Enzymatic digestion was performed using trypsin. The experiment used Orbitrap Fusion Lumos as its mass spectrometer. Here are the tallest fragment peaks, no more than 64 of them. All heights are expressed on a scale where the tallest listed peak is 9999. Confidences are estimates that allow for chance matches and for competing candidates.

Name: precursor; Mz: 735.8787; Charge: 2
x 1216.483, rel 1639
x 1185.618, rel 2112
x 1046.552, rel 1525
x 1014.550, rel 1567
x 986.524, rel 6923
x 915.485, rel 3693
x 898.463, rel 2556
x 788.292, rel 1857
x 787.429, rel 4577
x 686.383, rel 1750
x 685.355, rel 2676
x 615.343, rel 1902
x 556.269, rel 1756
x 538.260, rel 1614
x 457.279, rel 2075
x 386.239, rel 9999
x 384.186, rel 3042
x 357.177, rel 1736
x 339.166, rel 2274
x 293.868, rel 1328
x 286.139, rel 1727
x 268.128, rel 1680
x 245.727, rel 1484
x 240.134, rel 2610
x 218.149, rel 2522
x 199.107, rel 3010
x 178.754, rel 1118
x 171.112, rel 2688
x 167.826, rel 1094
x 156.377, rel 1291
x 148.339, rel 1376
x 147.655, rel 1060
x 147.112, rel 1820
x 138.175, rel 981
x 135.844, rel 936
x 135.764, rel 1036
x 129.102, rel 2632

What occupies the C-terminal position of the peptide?
It is lysine (K).

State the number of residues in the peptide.
The peptide has 16 residues.

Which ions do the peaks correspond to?
- y1-H2O, 129.102
- y1, 147.112
- a2, 171.112
- b2, 199.107
- y2, 218.149
- int(APA), 240.134
- b3-H2O, 268.128
- b3, 286.139
- b4-H2O, 339.166
- b4, 357.177
- int(PSAQ), 384.186
- y4, 386.239
- y5, 457.279
- b6-H2O, 538.260
- b6, 556.269
- y7, 615.343
- y15++, 685.355
- y8, 686.383
- y9, 787.429
- y10-NH3, 898.463
- y10, 915.485
- y11, 986.524
- y13, 1185.618

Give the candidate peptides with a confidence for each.
TPSAQAQTAASAPAAK 99%